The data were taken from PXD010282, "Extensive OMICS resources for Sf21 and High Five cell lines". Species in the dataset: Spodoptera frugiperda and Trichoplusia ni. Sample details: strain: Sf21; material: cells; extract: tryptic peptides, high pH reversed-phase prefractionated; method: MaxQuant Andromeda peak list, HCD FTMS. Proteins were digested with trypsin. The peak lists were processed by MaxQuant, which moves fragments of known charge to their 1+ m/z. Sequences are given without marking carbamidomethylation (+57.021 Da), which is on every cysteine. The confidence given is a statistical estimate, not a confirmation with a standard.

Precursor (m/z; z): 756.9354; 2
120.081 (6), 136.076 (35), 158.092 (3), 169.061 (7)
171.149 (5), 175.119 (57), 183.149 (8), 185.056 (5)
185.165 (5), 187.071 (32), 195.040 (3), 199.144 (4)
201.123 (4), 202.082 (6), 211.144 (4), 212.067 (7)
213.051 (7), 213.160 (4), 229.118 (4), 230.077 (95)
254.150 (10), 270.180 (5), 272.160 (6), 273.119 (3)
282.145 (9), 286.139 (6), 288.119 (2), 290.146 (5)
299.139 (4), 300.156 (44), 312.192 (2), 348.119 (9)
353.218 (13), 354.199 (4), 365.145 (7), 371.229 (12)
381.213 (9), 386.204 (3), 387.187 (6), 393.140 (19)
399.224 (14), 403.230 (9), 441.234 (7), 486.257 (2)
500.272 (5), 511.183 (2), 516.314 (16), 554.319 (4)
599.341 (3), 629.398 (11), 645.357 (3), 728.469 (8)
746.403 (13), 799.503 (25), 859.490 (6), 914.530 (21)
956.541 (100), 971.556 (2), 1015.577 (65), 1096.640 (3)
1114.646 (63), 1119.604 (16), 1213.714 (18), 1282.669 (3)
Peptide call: EGLVVTDAVIILDR
Estimated probability: 99%
Modified residues: none | Chemical formula: C67H117N17O22 | Calculated mass: 1511.8559 Da | Intensity explained: 55% | Backbone bonds with an ion: 12 of 13 | Observed mass: 1511.856 Da | Residues the ladder does not order: E1-G2
What each peak is: 175.119 is y1+ +R, 290.146 is y2+ +D, 403.230 is y3+ +L, 516.314 is y4+ +I, 629.398 is y5+ +I, 728.469 is y6+ +V, 799.503 is y7+ +A, 914.530 is y8+ +D, 1015.577 is y9+ +T, 1114.646 is y10+ +V, 1213.714 is y11+ +V, 187.071 is b2+ +EG, 300.156 is b3+ +L, 399.224 is b4+ +V, 599.341 is b6+ +VT, 158.092 is y1-NH3+, 273.119 is y2-NH3+, 386.204 is y3-NH3+, 1096.640 is y10-H2O+, 169.061 is b2-H2O+, 282.145 is b3-H2O+, 381.213 is b4-H2O+, 272.160 is a3+, 371.229 is a4+, 171.149 is internal VV-CO, 185.165 is internal LV-CO, 199.144 is internal VV, 201.123 is internal VT, 213.160 is internal LV, 229.118 is internal LD, 270.180 is internal GLV, 286.139 is internal DAV, 288.119 is internal TDA, 387.187 is internal VTDA